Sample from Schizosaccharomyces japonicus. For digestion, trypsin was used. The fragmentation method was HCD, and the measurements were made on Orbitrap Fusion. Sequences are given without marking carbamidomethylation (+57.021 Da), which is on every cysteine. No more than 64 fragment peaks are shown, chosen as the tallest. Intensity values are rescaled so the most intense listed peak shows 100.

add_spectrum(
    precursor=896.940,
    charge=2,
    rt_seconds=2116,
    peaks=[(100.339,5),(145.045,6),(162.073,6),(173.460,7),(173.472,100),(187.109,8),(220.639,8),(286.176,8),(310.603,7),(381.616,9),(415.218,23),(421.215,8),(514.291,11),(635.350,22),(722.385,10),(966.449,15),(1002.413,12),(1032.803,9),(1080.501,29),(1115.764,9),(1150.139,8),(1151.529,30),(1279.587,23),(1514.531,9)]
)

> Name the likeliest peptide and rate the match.
SVVEVQANDESPYLSR (99%)

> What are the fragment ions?
- 635.350: y5
- 722.385: y6
- 966.449: y8
- 1080.501: y9
- 1151.529: y10
- 1279.587: y11
- 187.109: b2
- 286.176: b3
- 415.218: b4
- 514.291: b5

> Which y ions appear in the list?
y5, y6, y8, y9, y10 and y11.

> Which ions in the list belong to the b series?
b2, b3, b4 and b5.

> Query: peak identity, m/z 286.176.
It is b3 at m/z 286.176: the first 3 residues (SVV), charge 1+.